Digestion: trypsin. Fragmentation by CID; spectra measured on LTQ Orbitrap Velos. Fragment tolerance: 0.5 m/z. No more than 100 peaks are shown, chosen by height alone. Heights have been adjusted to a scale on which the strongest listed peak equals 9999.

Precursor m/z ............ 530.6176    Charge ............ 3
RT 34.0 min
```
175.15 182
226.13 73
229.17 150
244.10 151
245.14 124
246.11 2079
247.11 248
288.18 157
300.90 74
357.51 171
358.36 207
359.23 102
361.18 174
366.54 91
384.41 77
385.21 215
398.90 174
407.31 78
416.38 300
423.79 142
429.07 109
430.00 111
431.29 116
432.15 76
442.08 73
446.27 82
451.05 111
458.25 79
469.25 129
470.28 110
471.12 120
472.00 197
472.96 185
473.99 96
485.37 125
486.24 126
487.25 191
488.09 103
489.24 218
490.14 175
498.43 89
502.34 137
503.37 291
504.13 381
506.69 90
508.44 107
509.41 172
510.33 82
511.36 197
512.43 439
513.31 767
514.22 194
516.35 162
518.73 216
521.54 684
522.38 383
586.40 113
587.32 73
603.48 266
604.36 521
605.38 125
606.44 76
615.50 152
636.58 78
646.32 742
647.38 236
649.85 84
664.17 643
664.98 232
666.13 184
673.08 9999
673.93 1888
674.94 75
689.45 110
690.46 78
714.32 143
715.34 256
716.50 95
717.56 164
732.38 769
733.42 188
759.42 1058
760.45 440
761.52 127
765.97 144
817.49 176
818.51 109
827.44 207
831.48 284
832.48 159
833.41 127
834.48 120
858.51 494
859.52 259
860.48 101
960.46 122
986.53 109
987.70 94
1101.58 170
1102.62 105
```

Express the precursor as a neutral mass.
1588.831 Da, calculated as (m/z − 1.00728) × 3.

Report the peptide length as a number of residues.
The peptide is 14 residues long.

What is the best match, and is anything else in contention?
#1 RIDGGFLVQDKDAR (99%)

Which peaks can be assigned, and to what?
246.11	y2
385.21	b3
416.38	y7^2
489.24	y4
603.48	y11^2
604.36	y5
605.38	y5 isotope
646.32	b6
647.38	b6 isotope
673.08	b12^2
715.34	y6-NH3
716.50	y6-NH3 isotope
732.38	y6
733.42	y6 isotope
759.42	b7
760.45	b7 isotope
831.48	y7
832.48	y7 isotope
858.51	b8
859.52	b8 isotope